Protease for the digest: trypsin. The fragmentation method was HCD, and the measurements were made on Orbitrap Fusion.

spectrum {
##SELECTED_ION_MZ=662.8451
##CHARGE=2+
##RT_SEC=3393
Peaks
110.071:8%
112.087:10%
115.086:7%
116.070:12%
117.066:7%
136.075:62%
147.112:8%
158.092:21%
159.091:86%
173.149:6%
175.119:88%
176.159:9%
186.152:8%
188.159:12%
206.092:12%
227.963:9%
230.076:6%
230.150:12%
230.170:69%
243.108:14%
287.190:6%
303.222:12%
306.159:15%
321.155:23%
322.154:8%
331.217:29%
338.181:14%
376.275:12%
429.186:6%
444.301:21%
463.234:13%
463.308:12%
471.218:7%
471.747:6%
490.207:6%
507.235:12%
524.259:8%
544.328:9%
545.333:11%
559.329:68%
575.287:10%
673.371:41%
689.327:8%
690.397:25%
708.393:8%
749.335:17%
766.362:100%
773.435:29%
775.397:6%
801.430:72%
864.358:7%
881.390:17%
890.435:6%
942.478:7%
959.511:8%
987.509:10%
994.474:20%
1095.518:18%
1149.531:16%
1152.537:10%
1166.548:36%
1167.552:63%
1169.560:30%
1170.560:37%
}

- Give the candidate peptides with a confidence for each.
  [TMT6plex]-TLDNQWYR (prob. 99%)

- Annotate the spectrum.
  112.087 -> imm R-NH3 | 136.075 -> imm Y | 158.092 -> y1-NH3 | 159.091 -> imm W | 175.119 -> y1 | 230.076 -> int. DN | 230.170 -> tag ion | 243.108 -> int. NQ | 303.222 -> a1 | 321.155 -> y2-NH3 | 331.217 -> b1 | 338.181 -> y2 | 429.186 -> int. NQW | 444.301 -> b2 | 471.218 -> int. LDNQ | 507.235 -> y3-NH3 | 524.259 -> y3 | 559.329 -> b3 | 673.371 -> b4 | 749.335 -> y5-NH3 | 766.362 -> y5 | 773.435 -> a5 | 801.430 -> b5 | 864.358 -> y6-NH3 | 881.390 -> y6 | 959.511 -> a6 | 987.509 -> b6 | 994.474 -> y7

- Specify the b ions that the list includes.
  b1, b2, b3, b4, b5 and b6.

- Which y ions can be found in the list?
  y1, y2, y3, y5, y6 and y7.

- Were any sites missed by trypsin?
  Zero missed sites.

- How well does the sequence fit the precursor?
  A theoretical m/z of 662.8460 puts the error at -1.4 ppm.